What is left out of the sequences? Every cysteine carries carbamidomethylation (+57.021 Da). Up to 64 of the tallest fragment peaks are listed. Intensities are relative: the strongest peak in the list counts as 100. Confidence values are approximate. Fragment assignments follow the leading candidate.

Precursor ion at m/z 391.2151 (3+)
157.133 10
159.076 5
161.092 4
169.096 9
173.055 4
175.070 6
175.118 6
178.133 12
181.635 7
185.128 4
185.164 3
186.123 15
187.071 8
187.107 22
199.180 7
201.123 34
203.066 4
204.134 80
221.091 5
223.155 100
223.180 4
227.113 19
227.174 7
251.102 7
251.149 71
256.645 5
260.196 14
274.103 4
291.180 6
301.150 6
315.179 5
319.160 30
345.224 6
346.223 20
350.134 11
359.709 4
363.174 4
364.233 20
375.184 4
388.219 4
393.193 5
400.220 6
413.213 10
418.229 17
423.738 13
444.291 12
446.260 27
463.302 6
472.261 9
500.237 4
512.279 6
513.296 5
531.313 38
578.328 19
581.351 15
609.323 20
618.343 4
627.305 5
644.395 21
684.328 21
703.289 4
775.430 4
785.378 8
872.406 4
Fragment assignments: {"y1": 175.118, "y3": 345.224, "y4": 444.291, "y5": 581.351, "y5++": 291.180, "y6++": 359.709, "y7": 775.430, "y7++": 388.219, "y8++": 423.738, "y9++": 472.261, "y9+++": 315.179, "a2": 201.123}
Proposed sequence: DIPAGHHVAVR, highly likely, 90%
Mods: none; Matched intensity: 14%; Bonds covered: 8 of 10; Source protein: Plasma membrane-associated coenzyme Q6 reductase PGA3 (PGA3, Q12746); Protein positions: 102-112; Taxon: Saccharomyces cerevisiae; Specificity: one end was not made by the enzyme

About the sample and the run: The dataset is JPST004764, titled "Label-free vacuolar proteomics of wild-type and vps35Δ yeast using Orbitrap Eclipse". In terms of species, the sample is from Saccharomyces cerevisiae. The sample: strain: BY4741; material: isolated vacuoles; genotype: vps35 deletion; time: stationary phase. Enzymatic digestion was performed using trypsin. The instrument in this experiment was Orbitrap Eclipse; ions were fragmented by HCD.